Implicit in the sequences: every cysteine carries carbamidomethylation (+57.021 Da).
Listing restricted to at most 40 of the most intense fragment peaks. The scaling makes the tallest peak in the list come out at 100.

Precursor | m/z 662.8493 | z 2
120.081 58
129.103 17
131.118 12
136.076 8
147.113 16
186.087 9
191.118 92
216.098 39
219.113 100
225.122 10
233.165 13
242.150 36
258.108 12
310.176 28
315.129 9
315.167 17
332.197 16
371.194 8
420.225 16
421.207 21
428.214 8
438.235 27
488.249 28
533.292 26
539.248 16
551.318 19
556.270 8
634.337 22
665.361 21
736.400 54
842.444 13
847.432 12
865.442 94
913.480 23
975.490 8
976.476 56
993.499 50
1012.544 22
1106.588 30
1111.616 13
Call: AFLQEANIQYK [99%]
PTMs: none
Formula: C61H93N15O18
Calculated monoisotopic mass: 1323.6823 Da
Mass error: +1.3 ppm
Intensity explained: 79%
Bonds covered: 9 of 10
Protein's organism: Homo sapiens
Stretches of unproven order: A1-F2
Marked peaks: [(147.11, "y(1)"), (310.18, "y(2)"), (438.24, "y(3)"), (551.32, "y(4)"), (665.36, "y(5)"), (736.40, "y(6)"), (865.44, "y(7)"), (993.50, "y(8)"), (1106.59, "y(9)"), (219.11, "b(2)"), (332.20, "b(3)"), (129.10, "y(1)-18"), (420.23, "y(3)-18"), (421.21, "y(3)-17"), (847.43, "y(7)-18"), (975.49, "y(8)-18"), (976.48, "y(8)-17"), (488.25, "y(8)-18^2"), (191.12, "a(2)"), (186.09, "int. AN"), (242.15, "int. LQ"), (258.11, "int. QE"), (315.13, "int. EAN"), (371.19, "int. LQE"), (428.21, "int. EANI"), (120.08, "imm. F"), (136.08, "imm. Y")]

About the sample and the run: The sample under study is from Homo sapiens. Acquired with HCD fragmentation.